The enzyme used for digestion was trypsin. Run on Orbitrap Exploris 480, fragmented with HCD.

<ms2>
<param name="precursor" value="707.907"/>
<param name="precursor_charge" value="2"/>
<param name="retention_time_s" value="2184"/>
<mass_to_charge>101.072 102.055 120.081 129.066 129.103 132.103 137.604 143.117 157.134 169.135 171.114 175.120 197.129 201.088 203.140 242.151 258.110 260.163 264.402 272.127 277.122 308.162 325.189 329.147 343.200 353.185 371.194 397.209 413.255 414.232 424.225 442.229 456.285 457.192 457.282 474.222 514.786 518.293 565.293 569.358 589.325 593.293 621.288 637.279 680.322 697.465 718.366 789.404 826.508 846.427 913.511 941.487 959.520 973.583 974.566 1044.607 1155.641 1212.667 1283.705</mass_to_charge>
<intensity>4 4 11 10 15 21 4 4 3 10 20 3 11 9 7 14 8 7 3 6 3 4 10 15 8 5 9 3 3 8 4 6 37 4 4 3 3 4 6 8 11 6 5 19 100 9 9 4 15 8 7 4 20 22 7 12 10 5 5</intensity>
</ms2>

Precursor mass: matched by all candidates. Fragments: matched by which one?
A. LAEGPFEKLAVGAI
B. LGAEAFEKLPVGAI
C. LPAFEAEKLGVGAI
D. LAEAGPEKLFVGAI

B. Totals of matched b and y ions: 8 for A, 18 for B, 6 for C and 8 for D.

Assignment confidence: 99%
Annotated peaks:
y1: 132.103
y2: 203.140
y3: 260.163
y5: 456.285
y6: 569.358
y7: 697.465
y8: 826.508
y9: 973.583
y10: 1044.607
b2: 171.114
b3: 242.151
b4: 371.194
b5: 442.229
b8: 846.427
b9: 959.520
b11: 1155.641
b12: 1212.667
b13: 1283.705
b4-H2O: 353.185
b5-H2O: 424.225
a2: 143.117
a4: 343.200
int(GA-CO): 101.072
int(GA): 129.066
int(PV-CO): 169.135
int(PV): 197.129
int(AE): 201.088
int(GAE): 258.110
int(AEA): 272.127
int(PVGA): 325.189
int(GAEA): 329.147
E immonium: 102.055
F immonium: 120.081